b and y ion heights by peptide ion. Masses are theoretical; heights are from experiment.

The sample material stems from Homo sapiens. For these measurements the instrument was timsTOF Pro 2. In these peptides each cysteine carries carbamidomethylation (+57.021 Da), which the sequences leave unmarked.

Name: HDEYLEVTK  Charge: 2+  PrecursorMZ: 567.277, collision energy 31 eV
Peak: 248.160 / 340 = y2 | Peak: 253.093 / 912 = b2
Peak: 347.229 / 242 = y3 | Peak: 382.136 / 126 = b3
Peak: 476.271 / 437 = y4 | Peak: 545.199 / 388 = b4
Peak: 589.356 / 359 = y5 | Peak: 658.283 / 378 = b5
Peak: 752.419 / 223 = y6 | Peak: 787.326 / 601 = b6
Peak: 881.461 / 999 = y7 | Peak: 886.394 / 340 = b7
Peak: 987.442 / 340 = b8 | Peak: 996.488 / 427 = y8

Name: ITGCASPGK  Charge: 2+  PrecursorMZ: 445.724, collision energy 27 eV
Peak: 215.139 / 192 = b2 | Peak: 301.187 / 438 = y3
Peak: 388.219 / 554 = y4 | Peak: 432.191 / 315 = b4
Peak: 459.256 / 452 = y5 | Peak: 619.287 / 493 = y6
Peak: 676.308 / 999 = y7 | Peak: 744.334 / 150 = b8
Peak: 777.356 / 876 = y8

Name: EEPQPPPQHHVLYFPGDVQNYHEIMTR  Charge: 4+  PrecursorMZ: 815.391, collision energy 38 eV
Peak: 259.092 / 350 = b2 | Peak: 276.167 / 277 = y2
Peak: 356.145 / 168 = b3 | Peak: 407.207 / 153 = y3
Peak: 484.204 / 211 = b4 | Peak: 520.291 / 182 = y4
Peak: 520.743 / 387 = b9++ | Peak: 532.253 / 365 = y8++
Peak: 581.257 / 270 = b5 | Peak: 596.282 / 73 = y9++
Peak: 645.817 / 328 = y10++ | Peak: 649.334 / 642 = y5
Peak: 678.309 / 182 = b6 | Peak: 695.349 / 190 = b12++
Peak: 731.841 / 365 = y12++ | Peak: 776.881 / 306 = b13++
Peak: 780.367 / 999 = y13++ | Peak: 786.393 / 182 = y6
Peak: 853.901 / 80 = y14++ | Peak: 927.452 / 182 = b16++
Peak: 935.433 / 204 = y15++ | Peak: 949.456 / 73 = y7
Peak: 991.975 / 365 = y16++ | Peak: 1063.499 / 335 = y8
Peak: 1191.557 / 80 = y9 | Peak: 1388.177 / 321 = y23++
Peak: 1389.691 / 153 = b12

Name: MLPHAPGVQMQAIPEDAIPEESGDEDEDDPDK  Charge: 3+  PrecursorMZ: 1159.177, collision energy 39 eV
Peak: 531.765 / 740 = b10++ | Peak: 550.281 / 240 = b5
Peak: 595.794 / 611 = b11++ | Peak: 631.313 / 943 = b12++
Peak: 687.855 / 462 = b13++ | Peak: 736.381 / 796 = b14++
Peak: 740.266 / 629 = y13++ | Peak: 788.792 / 999 = y14++
Peak: 833.316 / 462 = y7 | Peak: 845.334 / 870 = y15++
Peak: 858.416 / 833 = b16++ | Peak: 893.934 / 851 = b17++
Peak: 950.476 / 703 = b18++ | Peak: 1051.414 / 185 = y19++
Peak: 1190.581 / 555 = b11 | Peak: 1221.439 / 684 = y11
Peak: 1576.577 / 462 = y14

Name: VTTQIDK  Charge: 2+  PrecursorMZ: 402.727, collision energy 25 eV
Peak: 201.123 / 67 = b2 | Peak: 262.140 / 230 = y2
Peak: 375.224 / 571 = y3 | Peak: 430.230 / 160 = b4
Peak: 503.282 / 139 = y4 | Peak: 543.314 / 45 = b5
Peak: 604.330 / 872 = y5 | Peak: 705.378 / 999 = y6

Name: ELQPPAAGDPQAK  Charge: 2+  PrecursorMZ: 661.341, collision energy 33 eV
Peak: 243.134 / 155 = b2 | Peak: 371.193 / 406 = b3
Peak: 443.261 / 999 = y4 | Peak: 468.245 / 342 = b4
Peak: 558.288 / 97 = y5 | Peak: 615.310 / 348 = y6
Peak: 686.347 / 322 = y7 | Peak: 757.384 / 445 = y8
Peak: 854.437 / 155 = y9 | Peak: 951.489 / 367 = y10
Peak: 976.473 / 213 = b10

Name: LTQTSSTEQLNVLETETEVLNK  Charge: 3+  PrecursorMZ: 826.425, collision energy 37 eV
Peak: 261.156 / 662 = y2 | Peak: 343.198 / 743 = b3
Peak: 374.240 / 635 = y3 | Peak: 444.245 / 513 = b4
Peak: 467.248 / 797 = y8++ | Peak: 473.308 / 716 = y4
Peak: 531.277 / 594 = b5 | Peak: 588.311 / 716 = y10++
Peak: 602.351 / 311 = y5 | Peak: 618.309 / 149 = b6
Peak: 637.846 / 392 = y11++ | Peak: 694.867 / 675 = y12++
Peak: 703.398 / 999 = y6 | Peak: 719.357 / 567 = b7
Peak: 815.438 / 540 = y14++ | Peak: 832.441 / 567 = y7
Peak: 848.400 / 149 = b8 | Peak: 933.489 / 608 = y8
Peak: 976.458 / 351 = b9 | Peak: 1017.516 / 513 = y18++
Peak: 1062.531 / 203 = y9 | Peak: 1089.542 / 540 = b10
Peak: 1175.615 / 135 = y10 | Peak: 1274.684 / 270 = y11
Peak: 1302.654 / 135 = b12

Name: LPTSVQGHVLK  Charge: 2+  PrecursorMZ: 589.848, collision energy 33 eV
Peak: 260.197 / 822 = y2 | Peak: 496.324 / 387 = y4
Peak: 553.346 / 999 = y5 | Peak: 626.351 / 193 = b6
Peak: 681.404 / 596 = y6 | Peak: 780.473 / 725 = y7
Peak: 867.505 / 177 = y8 | Peak: 968.552 / 193 = y9
Peak: 1032.584 / 435 = b10

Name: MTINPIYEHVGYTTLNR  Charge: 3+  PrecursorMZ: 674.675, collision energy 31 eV
Peak: 233.095 / 537 = b2 | Peak: 346.180 / 207 = b3
Peak: 402.246 / 339 = y3 | Peak: 460.222 / 679 = b4
Peak: 462.251 / 424 = y8++ | Peak: 503.294 / 405 = y4
Peak: 530.780 / 613 = y9++ | Peak: 550.266 / 519 = b9++
Peak: 595.302 / 509 = y10++ | Peak: 604.341 / 226 = y5
Peak: 676.833 / 405 = y11++ | Peak: 733.375 / 500 = y12++
Peak: 760.366 / 396 = b13++ | Peak: 767.405 / 104 = y6
Peak: 781.902 / 999 = y13++ | Peak: 824.426 / 245 = y7
Peak: 838.923 / 820 = y14++ | Peak: 895.465 / 368 = y15++
Peak: 923.495 / 358 = y8 | Peak: 924.453 / 320 = b16++
Peak: 945.989 / 368 = y16++ | Peak: 1189.596 / 207 = y10
Peak: 1255.614 / 94 = b11 | Peak: 1352.659 / 245 = y11

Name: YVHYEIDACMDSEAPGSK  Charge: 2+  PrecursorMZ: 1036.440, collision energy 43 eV
Peak: 388.219 / 624 = y4 | Peak: 400.198 / 999 = b3
Peak: 459.256 / 578 = y5 | Peak: 563.261 / 749 = b4
Peak: 675.331 / 578 = y7 | Peak: 692.304 / 343 = b5
Peak: 921.398 / 484 = y9 | Peak: 1267.493 / 390 = y12

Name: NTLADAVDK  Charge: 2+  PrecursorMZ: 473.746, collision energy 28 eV
Peak: 216.098 / 487 = b2 | Peak: 329.182 / 222 = b3
Peak: 361.208 / 615 = y3 | Peak: 432.245 / 563 = y4
Peak: 547.272 / 418 = y5 | Peak: 586.283 / 213 = b6
Peak: 618.309 / 615 = y6 | Peak: 685.352 / 94 = b7
Peak: 731.393 / 999 = y7 | Peak: 832.441 / 324 = y8

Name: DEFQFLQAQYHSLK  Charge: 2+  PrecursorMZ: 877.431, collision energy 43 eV
Peak: 245.077 / 435 = b2 | Peak: 347.229 / 725 = y3
Peak: 392.145 / 483 = b3 | Peak: 484.288 / 370 = y4
Peak: 520.204 / 532 = b4 | Peak: 647.351 / 999 = y5
Peak: 667.272 / 532 = b5 | Peak: 775.410 / 951 = y6
Peak: 780.356 / 548 = b6 | Peak: 846.447 / 564 = y7
Peak: 974.505 / 677 = y8 | Peak: 1087.589 / 193 = y9
Peak: 1234.658 / 161 = y10